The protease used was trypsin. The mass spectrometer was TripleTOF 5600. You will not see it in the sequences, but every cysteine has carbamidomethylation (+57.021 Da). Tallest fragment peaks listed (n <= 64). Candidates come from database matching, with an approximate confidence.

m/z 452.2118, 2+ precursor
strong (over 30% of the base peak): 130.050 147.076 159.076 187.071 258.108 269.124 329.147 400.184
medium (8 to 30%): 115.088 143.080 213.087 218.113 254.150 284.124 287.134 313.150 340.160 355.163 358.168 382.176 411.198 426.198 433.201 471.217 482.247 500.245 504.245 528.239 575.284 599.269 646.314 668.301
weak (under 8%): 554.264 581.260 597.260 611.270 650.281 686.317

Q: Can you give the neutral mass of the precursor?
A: First m/z − 1.00728, then × 2: 902.409 Da.

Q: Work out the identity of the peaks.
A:
y1: 147.08
y2: 218.11
y5: 433.20
y6: 504.25
y7: 575.28
y8: 646.31
b2: 187.07
b3: 258.11
b4: 329.15
b5: 400.18
b6: 471.22
b7: 528.24
b8: 599.27
b9: 686.32
y1-NH3: 130.05
y3-H2O: 287.13
y4-H2O: 358.17
b5-H2O: 382.18
b8-H2O: 581.26
b9-H2O: 668.30
a2: 159.08
a7: 500.25
int. AA-CO: 115.09
int. AA: 143.08

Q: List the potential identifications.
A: DAAAAAGASAQ
Probability: 0.99
Lower-ranked matches: none close

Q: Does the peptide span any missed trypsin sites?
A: None were missed.